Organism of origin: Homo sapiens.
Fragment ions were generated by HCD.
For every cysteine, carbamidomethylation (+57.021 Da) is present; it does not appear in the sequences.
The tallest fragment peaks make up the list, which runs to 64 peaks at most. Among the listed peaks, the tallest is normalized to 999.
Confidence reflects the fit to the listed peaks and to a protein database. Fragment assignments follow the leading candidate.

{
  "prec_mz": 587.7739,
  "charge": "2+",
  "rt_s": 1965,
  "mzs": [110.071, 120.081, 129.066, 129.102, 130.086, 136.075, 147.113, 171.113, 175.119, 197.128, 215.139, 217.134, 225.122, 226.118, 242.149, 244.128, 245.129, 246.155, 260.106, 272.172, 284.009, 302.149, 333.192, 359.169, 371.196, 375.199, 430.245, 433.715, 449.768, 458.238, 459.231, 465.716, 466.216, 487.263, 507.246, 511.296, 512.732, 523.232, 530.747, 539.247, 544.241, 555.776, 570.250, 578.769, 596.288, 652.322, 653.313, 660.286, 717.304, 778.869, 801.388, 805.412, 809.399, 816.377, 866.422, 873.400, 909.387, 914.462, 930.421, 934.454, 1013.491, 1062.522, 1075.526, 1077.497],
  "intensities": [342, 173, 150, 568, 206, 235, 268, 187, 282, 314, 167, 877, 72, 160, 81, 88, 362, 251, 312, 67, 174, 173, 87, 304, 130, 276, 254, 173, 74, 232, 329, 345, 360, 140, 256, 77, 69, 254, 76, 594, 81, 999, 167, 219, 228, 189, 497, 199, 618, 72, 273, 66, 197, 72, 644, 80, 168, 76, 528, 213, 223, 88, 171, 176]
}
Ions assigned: Imm-H 110.071, Imm-F 120.081, y1 175.119, a2 217.134, b2 245.129, b3 302.149, b4 359.169, a5 430.245, y10-CH4SO 2+ 433.715, b5 458.238, y5-CH4SO 459.231, y10 2+ 465.716, y10 2+ iso1 466.216, y11-CH4SO 2+ 507.246, y5 523.232, y11 2+ 539.247, parent-CH4SO 2+ 555.776, parent-H2O 2+ 578.769, y6-CH4SO 596.288, b7 652.322, y7-CH4SO 653.313, y6 660.286, y7 717.304, y9-CH4SO 809.399, y8 816.377, y10-CH4SO 866.422, y9 873.400, y10 930.421, y11-CH4SO 1013.491, y11 1077.497
Proposed sequence: PFGGVGHSGM[Oxidation]GR
Confidence: 99%
Modified residues: oxidation on M10
Chemical formula: C49H75N17O15S
Calculated mass: 1173.5349 Da
Bond coverage: 8 of 11
Source protein: Aldehyde dehydrogenase family 3 member B2 (ALDH3B2, P48448)
Residues: 320-331
Taxon: Homo sapiens
Observed mass: 1173.533 Da
Order taken from the database: S8-G11